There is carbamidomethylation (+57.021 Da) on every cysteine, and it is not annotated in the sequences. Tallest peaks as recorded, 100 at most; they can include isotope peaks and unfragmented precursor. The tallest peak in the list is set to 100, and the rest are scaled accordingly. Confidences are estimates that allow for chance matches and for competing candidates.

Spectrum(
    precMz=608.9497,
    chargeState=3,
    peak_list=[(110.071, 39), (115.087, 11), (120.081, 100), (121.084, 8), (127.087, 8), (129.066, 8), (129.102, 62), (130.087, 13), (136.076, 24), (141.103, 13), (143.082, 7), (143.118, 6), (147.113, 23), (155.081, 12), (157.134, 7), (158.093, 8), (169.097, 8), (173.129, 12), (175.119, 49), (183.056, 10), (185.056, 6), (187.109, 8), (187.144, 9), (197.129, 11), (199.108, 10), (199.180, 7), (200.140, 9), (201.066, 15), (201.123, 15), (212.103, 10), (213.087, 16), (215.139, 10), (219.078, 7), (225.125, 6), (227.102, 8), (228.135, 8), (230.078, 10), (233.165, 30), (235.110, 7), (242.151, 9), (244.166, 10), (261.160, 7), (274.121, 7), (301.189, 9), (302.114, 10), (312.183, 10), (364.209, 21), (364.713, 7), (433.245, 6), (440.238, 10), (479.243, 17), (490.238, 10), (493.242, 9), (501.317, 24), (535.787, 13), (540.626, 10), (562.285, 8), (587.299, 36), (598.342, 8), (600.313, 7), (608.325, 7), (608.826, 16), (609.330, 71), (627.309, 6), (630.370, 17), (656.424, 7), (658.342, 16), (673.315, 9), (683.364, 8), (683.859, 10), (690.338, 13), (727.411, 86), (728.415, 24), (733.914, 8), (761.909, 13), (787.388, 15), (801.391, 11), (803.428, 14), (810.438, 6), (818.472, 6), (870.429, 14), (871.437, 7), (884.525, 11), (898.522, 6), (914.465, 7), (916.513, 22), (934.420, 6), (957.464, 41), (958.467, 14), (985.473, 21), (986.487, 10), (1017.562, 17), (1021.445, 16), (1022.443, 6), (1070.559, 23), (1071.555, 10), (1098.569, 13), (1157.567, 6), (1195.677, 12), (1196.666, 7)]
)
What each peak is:
y1 +R: 175.119
y2 +H: 312.183
y3 +Q: 440.238
y4 +F: 587.299
y5 +A: 658.342
y6 +E: 787.388
y7 +M(ox): 934.420
y8 +S: 1021.445
b2 +IF: 261.160
b4 +ND: 490.238
y1-NH3: 158.093
y7-CH4SO: 870.429
y10-CH4SO: 1157.567
a2: 233.165
immonium H: 110.071
immonium F: 120.081
immonium F iso1: 121.084
y7-CH4SO iso1: 871.437
y8 iso1: 1022.443
Best match: IFNDNSLSM(ox)EAFQHR - high, 99%
PTMs: oxidation on M9
Monoisotopic mass: 1823.8261 Da
Matched intensity: 26%
Bonds covered: 10 of 14
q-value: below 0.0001
Neutral mass: 1823.827 Da
Order taken from the database: I1-F2, N3-D4, N5-L7

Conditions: Material from Homo sapiens was analysed. The sample: material: integrin adhesion complexes from keratinocytes; time: 72 h culture; extract: DTBP-crosslinked integrin adhesion complex isolation, in-gel trypsin digestion. Peptides were generated by digestion with trypsin. The instrument used was Q Exactive HF.